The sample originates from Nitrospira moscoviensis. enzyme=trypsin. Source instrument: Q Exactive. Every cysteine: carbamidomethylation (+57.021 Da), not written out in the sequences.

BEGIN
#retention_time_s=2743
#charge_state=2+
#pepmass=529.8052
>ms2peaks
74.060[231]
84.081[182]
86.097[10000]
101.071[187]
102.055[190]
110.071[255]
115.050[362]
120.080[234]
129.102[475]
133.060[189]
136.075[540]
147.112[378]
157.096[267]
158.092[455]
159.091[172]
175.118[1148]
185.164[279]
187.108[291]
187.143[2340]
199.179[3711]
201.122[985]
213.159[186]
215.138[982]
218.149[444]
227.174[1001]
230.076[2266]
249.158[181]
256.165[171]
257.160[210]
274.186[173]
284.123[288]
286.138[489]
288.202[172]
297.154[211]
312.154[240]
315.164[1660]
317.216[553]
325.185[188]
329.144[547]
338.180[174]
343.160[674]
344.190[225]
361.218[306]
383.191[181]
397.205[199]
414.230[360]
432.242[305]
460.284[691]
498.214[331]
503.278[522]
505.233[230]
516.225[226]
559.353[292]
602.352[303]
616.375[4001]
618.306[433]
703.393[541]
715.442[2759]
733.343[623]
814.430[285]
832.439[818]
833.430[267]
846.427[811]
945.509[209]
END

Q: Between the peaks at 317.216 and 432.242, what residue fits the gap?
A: The distance between the peaks is 115.026, which fits the residue mass of aspartate (D), 115.027.

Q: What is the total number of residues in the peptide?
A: Number of residues: 10.

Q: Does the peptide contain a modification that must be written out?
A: Nope.

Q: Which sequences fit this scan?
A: LLETVADVAK
Chance of being right: 99%

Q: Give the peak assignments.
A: 86.097 (Imm-L/I), 199.179 (a(2)), 227.174 (b(2)), 201.122 (y(2)-NH3), 832.439 (y(8)), 317.216 (y(3)), 703.393 (y(7)), 503.278 (y(5)), 286.138 (internal-VAD), 129.102 (y(1)-H2O), 218.149 (y(2)), 147.112 (y(1)), 414.230 (y(4)-H2O), 432.242 (y(4)), 602.352 (y(6)), 814.430 (y(8)-H2O), 74.060 (Imm-T), 102.055 (Imm-E), 84.081 (Imm-K-NH3)
Another precursor seems to contribute: GGDIVGVVSVR [z=2] - 115.050 (b(2)), 175.118 (y(1)), 230.076 (b(3)), 274.186 (y(2)), 343.160 (b(4)), 361.218 (y(3)), 460.284 (y(4)), 559.353 (y(5)), 616.375 (y(6)), 715.442 (y(7))